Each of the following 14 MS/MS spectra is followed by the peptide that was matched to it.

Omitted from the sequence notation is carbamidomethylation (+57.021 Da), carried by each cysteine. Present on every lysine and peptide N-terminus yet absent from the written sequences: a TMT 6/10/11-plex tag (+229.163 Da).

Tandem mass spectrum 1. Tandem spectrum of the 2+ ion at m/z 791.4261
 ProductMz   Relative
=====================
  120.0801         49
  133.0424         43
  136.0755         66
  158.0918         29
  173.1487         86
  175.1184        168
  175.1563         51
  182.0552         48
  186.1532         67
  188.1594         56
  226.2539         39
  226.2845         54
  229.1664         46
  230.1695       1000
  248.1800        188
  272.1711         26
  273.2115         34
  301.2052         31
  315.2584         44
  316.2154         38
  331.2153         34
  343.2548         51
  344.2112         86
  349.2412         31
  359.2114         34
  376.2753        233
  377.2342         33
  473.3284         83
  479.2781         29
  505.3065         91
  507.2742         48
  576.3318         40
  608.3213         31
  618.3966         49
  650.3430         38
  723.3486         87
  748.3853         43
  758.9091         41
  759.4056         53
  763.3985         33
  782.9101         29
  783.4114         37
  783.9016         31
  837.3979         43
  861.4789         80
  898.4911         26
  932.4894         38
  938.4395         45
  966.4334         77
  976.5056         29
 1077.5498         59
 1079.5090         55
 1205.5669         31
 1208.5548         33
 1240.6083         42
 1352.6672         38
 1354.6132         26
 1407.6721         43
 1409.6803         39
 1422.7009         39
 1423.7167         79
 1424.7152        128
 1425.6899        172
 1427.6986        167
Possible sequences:
* FQALQDNCK | 0.90
Ion assignments:
- 120.0801: Imm-F
- 133.0424: Imm-C(cam)
- 230.1695: cleaved tag
- 349.2412: a1
- 376.2753: y1
- 377.2342: b1
- 505.3065: b2
- 576.3318: b3
- 650.3430: y3
- 782.9101: precursor-NH3 2+
- 783.4114: precursor-NH3 2+ isotope
- 932.4894: b6
- 1077.5498: y7

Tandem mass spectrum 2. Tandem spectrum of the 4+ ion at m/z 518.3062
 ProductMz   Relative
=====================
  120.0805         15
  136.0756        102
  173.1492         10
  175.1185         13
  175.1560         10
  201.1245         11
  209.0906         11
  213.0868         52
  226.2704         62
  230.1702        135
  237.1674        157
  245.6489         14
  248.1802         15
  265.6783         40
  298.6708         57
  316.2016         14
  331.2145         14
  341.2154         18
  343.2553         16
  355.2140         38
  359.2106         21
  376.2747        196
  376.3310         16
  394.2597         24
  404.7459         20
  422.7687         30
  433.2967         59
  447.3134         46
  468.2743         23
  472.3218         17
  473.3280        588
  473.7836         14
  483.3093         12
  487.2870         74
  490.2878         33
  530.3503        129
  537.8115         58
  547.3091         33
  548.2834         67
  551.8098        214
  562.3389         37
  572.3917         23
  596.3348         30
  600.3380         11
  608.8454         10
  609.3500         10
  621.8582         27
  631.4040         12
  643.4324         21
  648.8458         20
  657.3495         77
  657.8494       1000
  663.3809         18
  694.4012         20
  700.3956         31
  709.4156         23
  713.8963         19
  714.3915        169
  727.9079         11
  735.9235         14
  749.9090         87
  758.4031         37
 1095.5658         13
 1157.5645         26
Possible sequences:
* EAKGEEPDIAVPK | 0.99
Ion assignments:
- 213.0868: PD internal
- 230.1702: cleaved tag
- 237.1674: y2 2+
- 331.2145: a1
- 359.2106: b1
- 376.2747: y1
- 394.2597: b3 2+
- 422.7687: b4 2+
- 473.3280: y2
- 487.2870: b5 2+
- 551.8098: b6 2+
- 572.3917: y3
- 600.3380: b7 2+
- 643.4324: y4
- 648.8458: b8-H2O 2+
- 657.8494: b8 2+
- 714.3915: b9 2+
- 749.9090: b10 2+

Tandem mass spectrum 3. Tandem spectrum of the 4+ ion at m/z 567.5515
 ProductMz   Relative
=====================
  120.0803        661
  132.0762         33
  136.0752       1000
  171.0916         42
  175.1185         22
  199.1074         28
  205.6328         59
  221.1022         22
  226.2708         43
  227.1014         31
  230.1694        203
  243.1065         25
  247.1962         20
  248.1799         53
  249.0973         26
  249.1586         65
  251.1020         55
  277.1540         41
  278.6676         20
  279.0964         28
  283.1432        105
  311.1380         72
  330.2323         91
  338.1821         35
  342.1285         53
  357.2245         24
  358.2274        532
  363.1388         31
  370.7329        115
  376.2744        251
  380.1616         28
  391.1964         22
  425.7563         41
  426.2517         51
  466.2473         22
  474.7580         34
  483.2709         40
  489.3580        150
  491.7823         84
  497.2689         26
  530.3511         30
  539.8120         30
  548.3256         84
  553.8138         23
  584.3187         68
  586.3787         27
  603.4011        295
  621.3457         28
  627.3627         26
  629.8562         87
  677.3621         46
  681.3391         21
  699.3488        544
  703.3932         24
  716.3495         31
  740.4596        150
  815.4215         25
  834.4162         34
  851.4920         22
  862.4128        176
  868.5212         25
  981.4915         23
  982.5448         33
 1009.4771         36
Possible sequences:
* QPEDYFYLNQHNLK | 0.99
Ion assignments:
- 120.0803: Imm-F
- 136.0752: Imm-Y
- 199.1074: PE-CO internal
- 227.1014: PE internal
- 230.1694: cleaved tag
- 243.1065: NQ internal
- 249.1586: YL-CO internal
- 251.1020: DY-CO internal
- 277.1540: YL internal
- 279.0964: DY internal
- 283.1432: YF-CO internal
- 311.1380: YF internal
- 330.2323: a1
- 342.1285: PED internal
- 358.2274: b1
- 370.7329: y4 2+
- 376.2744: y1
- 391.1964: YLN internal
- 426.2517: y5-NH3 2+
- 483.2709: y6-NH3 2+
- 489.3580: y2
- 491.7823: y6 2+
- 539.8120: y7-NH3 2+
- 548.3256: y7 2+
- 584.3187: b3
- 586.3787: y3-NH3
- 603.4011: y3
- 621.3457: y8-NH3 2+
- 629.8562: y8 2+
- 681.3391: b4-H2O
- 699.3488: b4
- 703.3932: y9 2+
- 740.4596: y4
- 834.4162: a5
- 851.4920: y5-NH3
- 862.4128: b5
- 868.5212: y5
- 1009.4771: b6

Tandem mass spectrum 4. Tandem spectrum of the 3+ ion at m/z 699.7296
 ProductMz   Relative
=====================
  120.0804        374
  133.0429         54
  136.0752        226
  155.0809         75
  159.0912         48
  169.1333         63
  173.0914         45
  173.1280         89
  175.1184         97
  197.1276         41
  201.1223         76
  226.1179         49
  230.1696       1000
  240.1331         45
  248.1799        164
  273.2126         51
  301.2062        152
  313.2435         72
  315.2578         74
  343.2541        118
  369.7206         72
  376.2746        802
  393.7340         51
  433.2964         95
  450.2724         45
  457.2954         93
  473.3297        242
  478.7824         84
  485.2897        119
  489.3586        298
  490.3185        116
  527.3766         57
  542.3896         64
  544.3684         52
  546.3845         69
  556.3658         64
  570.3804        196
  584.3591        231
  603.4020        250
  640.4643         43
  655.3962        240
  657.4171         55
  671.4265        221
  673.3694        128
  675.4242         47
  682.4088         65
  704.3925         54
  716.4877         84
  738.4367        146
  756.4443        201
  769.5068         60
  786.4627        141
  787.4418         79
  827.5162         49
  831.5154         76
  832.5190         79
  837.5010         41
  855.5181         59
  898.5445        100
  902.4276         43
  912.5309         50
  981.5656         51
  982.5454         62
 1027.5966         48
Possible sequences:
* ALILEEIAIDCHNK | 0.99
Ion assignments:
- 133.0429: Imm-C(cam)
- 230.1696: cleaved tag
- 273.2126: a1
- 301.2062: b1
- 376.2746: y1
- 490.3185: y2
- 527.3766: b3
- 640.4643: b4
- 769.5068: b5
- 898.5445: b6
- 902.4276: y5

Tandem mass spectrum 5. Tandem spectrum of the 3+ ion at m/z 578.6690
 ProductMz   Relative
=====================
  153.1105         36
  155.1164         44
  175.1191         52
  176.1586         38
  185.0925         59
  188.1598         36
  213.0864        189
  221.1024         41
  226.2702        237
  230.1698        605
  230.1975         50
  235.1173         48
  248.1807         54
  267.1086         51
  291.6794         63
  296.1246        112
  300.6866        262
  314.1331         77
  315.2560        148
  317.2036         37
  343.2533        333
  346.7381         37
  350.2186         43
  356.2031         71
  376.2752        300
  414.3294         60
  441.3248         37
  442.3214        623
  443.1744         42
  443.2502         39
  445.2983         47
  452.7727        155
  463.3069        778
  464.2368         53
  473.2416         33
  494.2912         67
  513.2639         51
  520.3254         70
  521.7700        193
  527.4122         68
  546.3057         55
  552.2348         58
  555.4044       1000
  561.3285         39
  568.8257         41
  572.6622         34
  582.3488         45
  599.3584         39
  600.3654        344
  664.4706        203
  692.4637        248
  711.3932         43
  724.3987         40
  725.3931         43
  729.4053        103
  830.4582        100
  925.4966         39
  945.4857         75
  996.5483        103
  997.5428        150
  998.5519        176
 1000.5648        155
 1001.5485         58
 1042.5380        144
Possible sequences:
* IVLHPDTEHSK | 0.99
Ion assignments:
- 185.0925: PD-CO internal
- 213.0864: PD internal
- 230.1698: cleaved tag
- 235.1173: HP internal
- 267.1086: EH internal
- 291.6794: y3-H2O 2+
- 296.1246: PDT-H2O internal
- 300.6866: y3 2+
- 314.1331: PDT internal
- 315.2560: a1
- 343.2533: b1
- 346.7381: b4 2+
- 350.2186: VLH internal
- 356.2031: y4-H2O 2+
- 376.2752: y1
- 414.3294: a2
- 442.3214: b2
- 443.1744: PDTE internal
- 445.2983: y2-H2O
- 452.7727: b6 2+
- 463.3069: y2
- 464.2368: y6-H2O 2+
- 473.2416: y6 2+
- 494.2912: b7-H2O 2+
- 521.7700: y7 2+
- 527.4122: a3
- 555.4044: b3
- 572.6622: precursor-H2O 3+
- 582.3488: y3-H2O
- 600.3654: y3
- 664.4706: a4
- 692.4637: b4
- 711.3932: y4-H2O
- 729.4053: y4
- 830.4582: y5
- 945.4857: y6
- 1042.5380: y7

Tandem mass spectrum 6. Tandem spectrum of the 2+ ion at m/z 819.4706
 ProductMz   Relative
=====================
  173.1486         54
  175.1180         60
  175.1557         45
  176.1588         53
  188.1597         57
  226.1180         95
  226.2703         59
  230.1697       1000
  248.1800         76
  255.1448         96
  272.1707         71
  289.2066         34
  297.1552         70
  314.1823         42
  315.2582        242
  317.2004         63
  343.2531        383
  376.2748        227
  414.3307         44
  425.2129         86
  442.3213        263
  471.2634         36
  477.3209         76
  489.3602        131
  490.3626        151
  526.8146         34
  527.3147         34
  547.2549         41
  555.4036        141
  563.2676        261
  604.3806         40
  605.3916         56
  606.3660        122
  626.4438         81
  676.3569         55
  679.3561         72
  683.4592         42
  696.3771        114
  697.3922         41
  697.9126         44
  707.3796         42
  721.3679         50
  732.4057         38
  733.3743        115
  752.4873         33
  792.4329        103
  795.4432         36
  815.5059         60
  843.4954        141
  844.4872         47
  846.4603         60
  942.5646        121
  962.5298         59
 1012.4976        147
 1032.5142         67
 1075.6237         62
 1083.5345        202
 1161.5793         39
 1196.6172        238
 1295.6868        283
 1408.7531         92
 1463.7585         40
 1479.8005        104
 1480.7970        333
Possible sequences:
* IVLAGCVPQAQPR | 0.99
Ion assignments:
- 175.1180: y1
- 230.1697: cleaved tag
- 255.1448: y2-NH3
- 272.1707: y2
- 297.1552: PQA internal
- 315.2582: a1
- 343.2531: b1
- 414.3307: a2
- 425.2129: PQAQ internal
- 442.3213: b2
- 471.2634: y4
- 555.4036: b3
- 626.4438: b4
- 679.3561: y6-NH3
- 683.4592: b5
- 696.3771: y6
- 795.4432: y7
- 843.4954: b6
- 942.5646: b7
- 1012.4976: y9
- 1083.5345: y10
- 1196.6172: y11
- 1295.6868: y12

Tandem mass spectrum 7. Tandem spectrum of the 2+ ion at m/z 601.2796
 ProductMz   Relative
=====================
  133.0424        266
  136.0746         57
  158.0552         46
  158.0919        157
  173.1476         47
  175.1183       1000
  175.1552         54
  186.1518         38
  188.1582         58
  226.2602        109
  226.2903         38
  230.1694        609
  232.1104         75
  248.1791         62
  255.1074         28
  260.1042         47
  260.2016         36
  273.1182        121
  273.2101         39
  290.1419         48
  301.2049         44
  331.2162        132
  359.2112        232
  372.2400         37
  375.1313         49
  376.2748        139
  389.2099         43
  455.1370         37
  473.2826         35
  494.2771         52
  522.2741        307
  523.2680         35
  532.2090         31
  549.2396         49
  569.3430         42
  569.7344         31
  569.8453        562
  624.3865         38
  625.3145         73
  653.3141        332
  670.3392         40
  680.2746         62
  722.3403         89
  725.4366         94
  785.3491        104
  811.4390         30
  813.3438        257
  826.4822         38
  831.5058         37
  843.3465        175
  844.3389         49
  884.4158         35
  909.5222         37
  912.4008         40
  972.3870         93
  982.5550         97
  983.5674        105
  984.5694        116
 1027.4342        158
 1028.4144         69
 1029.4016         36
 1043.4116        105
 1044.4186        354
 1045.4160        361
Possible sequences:
* EYMCVDR | 0.99
Ion assignments:
- 133.0424: Imm-C(cam)
- 136.0746: Imm-Y
- 158.0919: y1-NH3
- 175.1183: y1
- 230.1694: cleaved tag
- 232.1104: CV-CO internal
- 260.1042: CV internal
- 273.1182: y2-NH3
- 290.1419: y2
- 331.2162: a1
- 359.2112: b1
- 375.1313: CVD internal
- 389.2099: y3
- 455.1370: YMC internal
- 494.2771: a2
- 522.2741: b2
- 532.2090: y4-NH3
- 549.2396: y4
- 625.3145: a3
- 653.3141: b3
- 680.2746: y5
- 785.3491: a4
- 813.3438: b4
- 843.3465: y6
- 884.4158: a5
- 912.4008: b5
- 1027.4342: b6

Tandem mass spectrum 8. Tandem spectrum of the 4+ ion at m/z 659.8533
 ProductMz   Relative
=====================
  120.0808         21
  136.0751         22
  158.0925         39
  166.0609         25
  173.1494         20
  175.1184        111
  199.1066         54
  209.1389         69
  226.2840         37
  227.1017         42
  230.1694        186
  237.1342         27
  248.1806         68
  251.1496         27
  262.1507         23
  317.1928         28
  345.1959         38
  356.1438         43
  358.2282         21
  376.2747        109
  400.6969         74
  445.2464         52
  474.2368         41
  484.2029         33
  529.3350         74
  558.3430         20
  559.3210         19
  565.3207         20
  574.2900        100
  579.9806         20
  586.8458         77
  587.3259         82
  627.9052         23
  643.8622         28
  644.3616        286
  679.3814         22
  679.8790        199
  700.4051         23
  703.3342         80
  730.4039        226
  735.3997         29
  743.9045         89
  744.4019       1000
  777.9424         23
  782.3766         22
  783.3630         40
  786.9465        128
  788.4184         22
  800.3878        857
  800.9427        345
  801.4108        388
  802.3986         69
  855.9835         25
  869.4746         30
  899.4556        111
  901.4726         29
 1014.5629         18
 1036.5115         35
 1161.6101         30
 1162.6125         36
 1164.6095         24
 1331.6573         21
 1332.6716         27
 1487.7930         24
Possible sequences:
* DELIKDDAEIHVPEEQAAR | 0.99
Ion assignments:
- 158.0925: y1-NH3
- 175.1184: y1
- 199.1066: PE-CO internal
- 209.1389: HV-CO internal
- 227.1017: PE internal
- 230.1694: cleaved tag
- 237.1342: HV internal
- 251.1496: IH internal
- 317.1928: y3
- 345.1959: b1
- 356.1438: PEE internal
- 400.6969: y7 2+
- 445.2464: y4
- 474.2368: b2
- 484.2029: PEEQ internal
- 529.3350: b5 2+
- 559.3210: a3
- 574.2900: y5
- 579.9806: b11 3+
- 586.8458: b6 2+
- 587.3259: b3
- 644.3616: b7 2+
- 679.8790: b8 2+
- 700.4051: b4
- 703.3342: y6
- 735.3997: b9-H2O 2+
- 744.4019: b9 2+
- 782.3766: y7-H2O
- 783.3630: y7-NH3
- 800.3878: y7
- 800.9427: b10 2+
- 869.4746: b11 2+
- 899.4556: y8
- 1036.5115: y9
- 1331.6573: y12-H2O
- 1332.6716: y12-H2O isotope
- 1487.7930: b9

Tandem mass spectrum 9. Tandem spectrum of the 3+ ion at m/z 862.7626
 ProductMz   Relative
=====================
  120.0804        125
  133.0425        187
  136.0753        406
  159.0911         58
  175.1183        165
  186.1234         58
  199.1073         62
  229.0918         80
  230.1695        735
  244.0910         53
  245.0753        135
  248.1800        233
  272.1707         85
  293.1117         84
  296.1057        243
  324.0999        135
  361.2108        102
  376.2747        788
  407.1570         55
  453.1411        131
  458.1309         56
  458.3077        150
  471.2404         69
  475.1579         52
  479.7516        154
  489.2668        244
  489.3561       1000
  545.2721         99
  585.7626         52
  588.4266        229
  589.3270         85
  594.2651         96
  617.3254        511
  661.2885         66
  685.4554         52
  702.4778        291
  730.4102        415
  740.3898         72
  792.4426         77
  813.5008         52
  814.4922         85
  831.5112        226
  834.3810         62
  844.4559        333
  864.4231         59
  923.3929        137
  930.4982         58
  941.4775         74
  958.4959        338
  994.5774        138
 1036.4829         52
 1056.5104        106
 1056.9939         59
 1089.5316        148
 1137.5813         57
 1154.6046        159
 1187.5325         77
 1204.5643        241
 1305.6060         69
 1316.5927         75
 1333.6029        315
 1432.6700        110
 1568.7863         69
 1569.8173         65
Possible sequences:
* MQQLNNMDEVCYENVLK | 0.99
Ion assignments:
- 133.0425: Imm-C(cam)
- 136.0753: Imm-Y
- 229.0918: NN internal
- 230.1695: cleaved tag
- 244.0910: EN internal
- 245.0753: DE internal
- 293.1117: YE internal
- 296.1057: CY-CO internal
- 324.0999: CY internal
- 361.2108: b1
- 376.2747: y1
- 407.1570: YEN internal
- 453.1411: CYE internal
- 475.1579: NNMD internal
- 489.2668: b2
- 489.3561: y2
- 588.4266: y3
- 589.3270: a3
- 617.3254: b3
- 730.4102: b4
- 813.5008: y5-H2O
- 814.4922: y5-NH3
- 831.5112: y5
- 844.4559: b5
- 930.4982: a6
- 941.4775: b6-NH3
- 958.4959: b6
- 994.5774: y6
- 1089.5316: b7
- 1137.5813: y7-NH3
- 1154.6046: y7
- 1187.5325: b8-NH3
- 1204.5643: b8
- 1305.6060: a9
- 1333.6029: b9
- 1432.6700: b10

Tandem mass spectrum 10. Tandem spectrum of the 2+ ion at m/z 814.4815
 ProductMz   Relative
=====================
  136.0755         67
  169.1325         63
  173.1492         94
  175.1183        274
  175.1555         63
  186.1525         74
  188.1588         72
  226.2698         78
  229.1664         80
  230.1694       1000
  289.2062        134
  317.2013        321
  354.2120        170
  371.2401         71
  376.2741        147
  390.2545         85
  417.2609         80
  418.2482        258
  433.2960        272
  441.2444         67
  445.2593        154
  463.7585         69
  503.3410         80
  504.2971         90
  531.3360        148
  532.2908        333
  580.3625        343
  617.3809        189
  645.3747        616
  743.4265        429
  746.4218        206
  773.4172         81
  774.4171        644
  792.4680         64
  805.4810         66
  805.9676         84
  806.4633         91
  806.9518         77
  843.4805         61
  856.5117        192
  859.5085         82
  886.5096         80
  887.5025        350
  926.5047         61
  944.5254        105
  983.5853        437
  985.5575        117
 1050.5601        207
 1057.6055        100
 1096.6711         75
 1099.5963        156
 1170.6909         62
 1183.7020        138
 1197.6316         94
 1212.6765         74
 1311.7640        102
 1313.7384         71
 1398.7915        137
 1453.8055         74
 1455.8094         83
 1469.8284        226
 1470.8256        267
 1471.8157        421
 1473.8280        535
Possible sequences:
* SQSLPTTLLSPVR | 0.99
Ion assignments:
- 175.1183: y1
- 230.1694: cleaved tag
- 289.2062: a1
- 317.2013: b1
- 354.2120: y3-NH3
- 371.2401: y3
- 417.2609: a2
- 441.2444: y4-NH3
- 445.2593: b2
- 504.2971: a3
- 532.2908: b3
- 617.3809: a4
- 645.3747: b4
- 805.4810: precursor-H2O 2+
- 805.9676: precursor-NH3 2+
- 806.4633: precursor-NH3 2+ isotope
- 843.4805: b6
- 926.5047: b7-H2O
- 944.5254: b7
- 983.5853: y9
- 1057.6055: b8
- 1096.6711: y10
- 1170.6909: b9
- 1183.7020: y11
- 1311.7640: y12

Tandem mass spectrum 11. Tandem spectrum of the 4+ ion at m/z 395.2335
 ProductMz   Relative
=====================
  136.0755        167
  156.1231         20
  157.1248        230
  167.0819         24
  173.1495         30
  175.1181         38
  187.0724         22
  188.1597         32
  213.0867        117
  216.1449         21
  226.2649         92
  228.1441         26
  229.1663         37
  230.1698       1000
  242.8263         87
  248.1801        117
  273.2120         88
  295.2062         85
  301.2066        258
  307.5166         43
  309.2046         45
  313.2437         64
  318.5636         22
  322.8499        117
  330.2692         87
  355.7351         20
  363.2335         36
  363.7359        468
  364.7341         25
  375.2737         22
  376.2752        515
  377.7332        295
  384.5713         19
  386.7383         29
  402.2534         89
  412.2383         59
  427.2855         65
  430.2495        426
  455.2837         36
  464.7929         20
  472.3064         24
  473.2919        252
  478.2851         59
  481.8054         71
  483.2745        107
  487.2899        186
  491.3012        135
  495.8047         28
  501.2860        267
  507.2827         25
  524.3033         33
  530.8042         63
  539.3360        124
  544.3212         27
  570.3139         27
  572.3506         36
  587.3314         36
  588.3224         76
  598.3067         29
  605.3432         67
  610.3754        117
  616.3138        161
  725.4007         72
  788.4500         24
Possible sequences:
* AEADKNDK | 0.99
Ion assignments:
- 187.0724: AD internal
- 230.1698: cleaved tag
- 273.2120: a1
- 301.2066: b1
- 376.2752: y1
- 402.2534: a2
- 412.2383: b2-H2O
- 430.2495: b2
- 472.3064: KN internal
- 473.2919: a3
- 478.2851: b5-H2O 2+
- 481.8054: y4 2+
- 483.2745: b3-H2O
- 487.2899: b5 2+
- 491.3012: y2
- 501.2860: b3
- 530.8042: y5-NH3 2+
- 587.3314: y3-H2O
- 588.3224: y3-NH3
- 598.3067: b4-H2O
- 605.3432: y3
- 616.3138: b4

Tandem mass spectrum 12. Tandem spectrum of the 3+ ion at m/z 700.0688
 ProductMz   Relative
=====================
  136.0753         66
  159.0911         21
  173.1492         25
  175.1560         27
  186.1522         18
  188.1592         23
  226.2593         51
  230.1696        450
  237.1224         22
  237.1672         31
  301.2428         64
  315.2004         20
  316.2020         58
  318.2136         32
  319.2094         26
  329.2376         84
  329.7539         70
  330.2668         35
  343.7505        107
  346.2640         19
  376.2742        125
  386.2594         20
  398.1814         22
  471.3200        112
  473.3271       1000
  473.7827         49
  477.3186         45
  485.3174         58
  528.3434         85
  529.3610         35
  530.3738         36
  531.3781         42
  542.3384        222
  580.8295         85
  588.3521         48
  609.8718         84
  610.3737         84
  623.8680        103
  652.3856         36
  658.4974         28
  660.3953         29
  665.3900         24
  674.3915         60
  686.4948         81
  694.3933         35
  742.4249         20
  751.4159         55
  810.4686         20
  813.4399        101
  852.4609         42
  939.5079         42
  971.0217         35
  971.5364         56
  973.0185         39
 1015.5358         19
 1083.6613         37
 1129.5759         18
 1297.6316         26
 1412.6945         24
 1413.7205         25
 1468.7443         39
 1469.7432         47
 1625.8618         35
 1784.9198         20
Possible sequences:
* VKPWNYTYDPK | 0.99
Ion assignments:
- 136.0753: Imm-Y
- 159.0911: Imm-W
- 230.1696: cleaved tag
- 237.1672: y2 2+
- 301.2428: a1
- 329.2376: b1
- 343.7505: b2 2+
- 376.2742: y1
- 398.1814: PWN internal
- 473.3271: y2
- 485.3174: b4 2+
- 542.3384: b5 2+
- 588.3521: y3
- 623.8680: b6 2+
- 658.4974: a2
- 665.3900: b7-H2O 2+
- 674.3915: b7 2+
- 686.4948: b2
- 694.3933: precursor-NH3 3+
- 751.4159: y4
- 813.4399: b9 2+
- 852.4609: y5
- 1015.5358: y6
- 1083.6613: b5
- 1129.5759: y7
- 1297.6316: y8-H2O
- 1412.6945: y9
- 1625.8618: b9

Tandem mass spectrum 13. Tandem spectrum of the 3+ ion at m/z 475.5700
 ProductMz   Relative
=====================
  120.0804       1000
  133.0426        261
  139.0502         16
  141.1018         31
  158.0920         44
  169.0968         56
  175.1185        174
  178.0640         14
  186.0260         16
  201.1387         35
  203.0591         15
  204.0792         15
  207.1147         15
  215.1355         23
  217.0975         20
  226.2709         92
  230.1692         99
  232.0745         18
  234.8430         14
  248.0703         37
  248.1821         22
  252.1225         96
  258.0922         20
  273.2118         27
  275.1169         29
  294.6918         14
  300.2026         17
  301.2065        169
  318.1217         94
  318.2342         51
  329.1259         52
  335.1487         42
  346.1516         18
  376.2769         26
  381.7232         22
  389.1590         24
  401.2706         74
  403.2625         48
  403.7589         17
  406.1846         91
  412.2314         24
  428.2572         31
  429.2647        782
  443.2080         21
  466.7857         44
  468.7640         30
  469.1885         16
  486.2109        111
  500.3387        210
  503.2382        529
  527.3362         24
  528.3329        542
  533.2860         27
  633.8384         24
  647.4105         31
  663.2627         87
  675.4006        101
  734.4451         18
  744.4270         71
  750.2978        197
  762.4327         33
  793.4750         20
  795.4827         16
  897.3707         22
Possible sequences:
* AQVFSCPACR | 0.99
Ion assignments:
- 120.0804: Imm-F
- 133.0426: Imm-C(cam)
- 141.1018: PA-CO internal
- 158.0920: y1-NH3
- 169.0968: PA internal
- 175.1185: y1
- 204.0792: AC-CO internal
- 230.1692: cleaved tag
- 232.0745: AC internal
- 248.0703: SC internal
- 252.1225: y4 2+
- 258.0922: CP internal
- 273.2118: a1
- 301.2065: b1
- 318.1217: y2-NH3
- 329.1259: CPA internal
- 335.1487: y2
- 389.1590: y3-NH3
- 401.2706: a2
- 406.1846: y3
- 429.2647: b2
- 486.2109: y4-NH3
- 500.3387: a3
- 503.2382: y4
- 528.3329: b3
- 647.4105: a4
- 663.2627: y5
- 675.4006: b4
- 744.4270: b5-H2O
- 750.2978: y6
- 762.4327: b5
- 897.3707: y7

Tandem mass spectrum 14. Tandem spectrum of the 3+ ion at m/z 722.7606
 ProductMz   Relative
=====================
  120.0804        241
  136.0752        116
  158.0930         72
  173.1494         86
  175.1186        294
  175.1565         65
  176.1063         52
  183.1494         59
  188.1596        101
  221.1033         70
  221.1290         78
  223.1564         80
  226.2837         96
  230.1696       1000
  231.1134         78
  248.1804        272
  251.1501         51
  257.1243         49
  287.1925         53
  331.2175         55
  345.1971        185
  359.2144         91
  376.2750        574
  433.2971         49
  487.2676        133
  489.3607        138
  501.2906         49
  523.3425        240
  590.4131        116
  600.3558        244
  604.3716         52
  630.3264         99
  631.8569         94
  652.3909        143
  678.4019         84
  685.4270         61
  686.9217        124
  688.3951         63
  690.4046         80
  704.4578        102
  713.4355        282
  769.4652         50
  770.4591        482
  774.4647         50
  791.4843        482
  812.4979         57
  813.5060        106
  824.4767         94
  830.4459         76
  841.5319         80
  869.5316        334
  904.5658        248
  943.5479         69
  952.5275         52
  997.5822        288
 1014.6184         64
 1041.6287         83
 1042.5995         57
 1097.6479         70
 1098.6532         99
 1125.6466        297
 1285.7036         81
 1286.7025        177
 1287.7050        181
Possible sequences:
* EQLLGVQQHLSNTLK | 0.99
Ion assignments:
- 223.1564: HL-CO internal
- 230.1696: cleaved tag
- 251.1501: HL internal
- 257.1243: QQ internal
- 287.1925: y3-NH3 2+
- 331.2175: a1
- 359.2144: b1
- 376.2750: y1
- 487.2676: b2
- 489.3607: y2
- 590.4131: y3
- 600.3558: b3
- 631.8569: b9 2+
- 688.3951: b10 2+
- 690.4046: y10-NH3 2+
- 704.4578: y4
- 713.4355: b4
- 770.4591: b5
- 774.4647: y5-NH3
- 791.4843: y5
- 830.4459: b13-H2O 2+
- 841.5319: a6
- 869.5316: b6
- 904.5658: y6
- 997.5822: b7
- 1041.6287: y7
- 1097.6479: a8
- 1125.6466: b8

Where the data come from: The sample derives from Homo sapiens. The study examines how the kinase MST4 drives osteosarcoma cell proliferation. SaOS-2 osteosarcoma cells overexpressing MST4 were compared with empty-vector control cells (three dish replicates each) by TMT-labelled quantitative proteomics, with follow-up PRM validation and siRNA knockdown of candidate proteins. Sample conditions: strain: SaOS-2; material: osteosarcoma cells; tmt mix: MST4 overexpression and empty vector control, three replicates each. The digest was prepared with trypsin. Setup: Orbitrap Fusion, HCD.